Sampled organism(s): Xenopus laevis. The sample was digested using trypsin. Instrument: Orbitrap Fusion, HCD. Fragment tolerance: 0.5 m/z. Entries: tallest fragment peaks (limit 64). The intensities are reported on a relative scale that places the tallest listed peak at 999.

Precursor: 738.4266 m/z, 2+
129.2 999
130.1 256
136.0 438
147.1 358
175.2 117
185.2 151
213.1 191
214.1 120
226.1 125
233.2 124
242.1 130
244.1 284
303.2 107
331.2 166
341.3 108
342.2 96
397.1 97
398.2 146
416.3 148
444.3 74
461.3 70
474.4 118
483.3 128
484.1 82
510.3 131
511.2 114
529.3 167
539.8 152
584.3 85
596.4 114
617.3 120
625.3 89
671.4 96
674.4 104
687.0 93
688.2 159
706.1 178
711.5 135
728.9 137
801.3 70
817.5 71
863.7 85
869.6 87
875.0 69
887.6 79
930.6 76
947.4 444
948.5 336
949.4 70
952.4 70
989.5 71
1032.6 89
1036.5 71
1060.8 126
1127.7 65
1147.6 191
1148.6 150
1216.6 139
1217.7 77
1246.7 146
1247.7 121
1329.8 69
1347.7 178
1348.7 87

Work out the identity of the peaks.
m/z 147.1: y1
m/z 331.2: y3
m/z 444.3: y4
m/z 947.4: y8
m/z 474.4: y8^2+
m/z 1147.6: y10
m/z 1246.7: y11
m/z 1347.7: y12
m/z 674.4: y12^2+
m/z 416.3: b4
m/z 529.3: b5
m/z 869.6: b8
m/z 1032.6: b9
m/z 1216.6: b11
m/z 129.2: y1-H2O
m/z 242.1: y2-H2O
m/z 213.1: b2-NH3
m/z 398.2: b4-H2O
m/z 1127.7: b10-H2O
m/z 136.0: Y immonium
m/z 948.5: y8 13C
m/z 1148.6: y10 13C
m/z 1217.7: b11 13C
m/z 1247.7: y11 13C
m/z 1348.7: y12 13C

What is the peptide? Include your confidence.
KTVSLPDQYIAIK
Estimated confidence: 99%
Other candidates: none in contention